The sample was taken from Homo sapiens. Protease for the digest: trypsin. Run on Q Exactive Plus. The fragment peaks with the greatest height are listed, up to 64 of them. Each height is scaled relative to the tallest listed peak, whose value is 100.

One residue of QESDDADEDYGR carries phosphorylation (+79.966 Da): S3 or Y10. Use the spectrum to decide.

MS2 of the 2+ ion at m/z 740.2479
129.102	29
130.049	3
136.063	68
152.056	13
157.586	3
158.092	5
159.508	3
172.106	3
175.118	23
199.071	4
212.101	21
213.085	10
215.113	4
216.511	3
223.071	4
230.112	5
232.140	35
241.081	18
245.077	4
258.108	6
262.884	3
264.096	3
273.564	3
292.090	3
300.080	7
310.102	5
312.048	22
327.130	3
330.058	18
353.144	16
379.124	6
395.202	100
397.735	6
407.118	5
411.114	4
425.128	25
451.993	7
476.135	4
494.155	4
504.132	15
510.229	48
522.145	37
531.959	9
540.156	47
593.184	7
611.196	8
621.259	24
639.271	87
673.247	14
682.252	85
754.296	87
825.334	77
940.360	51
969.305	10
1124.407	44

The modification resides on S3; written in full, QES[Phospho]DDADEDYGR. Fits S3, not Y10: y3 at 395.202, y5 at 639.271 and y6 at 754.296.

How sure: 0.99
Ion assignments: 395.202 (y3) | 639.271 (y5) | 754.296 (y6) | 825.334 (y7) | 940.360 (y8) | 510.229 (y4) | 1124.407 (y10-H3PO4) | 232.140 (y2) | 621.259 (y5-H2O) | 175.118 (y1) | 241.081 (b2-NH3) | 258.108 (b2) | 230.112 (a2) | 158.092 (y1-NH3) | 215.113 (y2-NH3) | 245.077 (internal-DE) | 327.130 (b3-H3PO4)